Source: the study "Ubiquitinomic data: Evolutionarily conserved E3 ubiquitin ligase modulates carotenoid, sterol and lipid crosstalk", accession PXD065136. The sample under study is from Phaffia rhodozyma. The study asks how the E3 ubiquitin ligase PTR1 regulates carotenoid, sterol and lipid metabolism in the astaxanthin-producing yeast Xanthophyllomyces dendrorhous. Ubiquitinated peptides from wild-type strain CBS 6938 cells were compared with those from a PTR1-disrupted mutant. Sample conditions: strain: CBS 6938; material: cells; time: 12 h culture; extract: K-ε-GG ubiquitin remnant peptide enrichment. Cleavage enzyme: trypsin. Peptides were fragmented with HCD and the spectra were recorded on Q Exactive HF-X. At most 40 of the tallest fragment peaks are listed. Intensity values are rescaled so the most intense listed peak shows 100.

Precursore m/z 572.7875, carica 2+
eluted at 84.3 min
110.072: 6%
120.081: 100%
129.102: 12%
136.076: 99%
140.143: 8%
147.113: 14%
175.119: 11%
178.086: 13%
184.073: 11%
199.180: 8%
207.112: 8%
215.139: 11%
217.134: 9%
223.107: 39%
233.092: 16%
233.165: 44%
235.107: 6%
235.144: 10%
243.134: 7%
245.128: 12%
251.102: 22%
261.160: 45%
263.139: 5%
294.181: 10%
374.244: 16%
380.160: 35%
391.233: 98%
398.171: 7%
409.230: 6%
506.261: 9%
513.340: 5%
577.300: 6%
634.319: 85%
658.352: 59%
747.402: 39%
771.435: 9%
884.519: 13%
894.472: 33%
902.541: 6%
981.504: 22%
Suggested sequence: YSFIGADPFK
How sure: 0.99
Alternative assignments: none close
Elemental formula: C56H77N11O15
Calculated mass: 1143.5601 Da
Precursor mass error: +0.3 ppm
Bonds covered: 9 of 9
Protein match: anthranilate synthase (A0A0F7SWV7)
Protein positions: 69-78
Fragment annotation:
147.113 → y1
294.181 → y2
391.233 → y3
506.261 → y4
577.300 → y5
634.319 → y6
747.402 → y7
894.472 → y8
981.504 → y9
251.102 → b2
398.171 → b3
129.102 → y1-H2O
233.092 → b2-H2O
380.160 → b3-H2O
223.107 → a2
207.112 → internal SF-CO
217.134 → internal PF-CO
233.165 → internal FI-CO
235.107 → internal SF
245.128 → internal PF
261.160 → internal FI
120.081 → Imm-F
136.076 → Imm-Y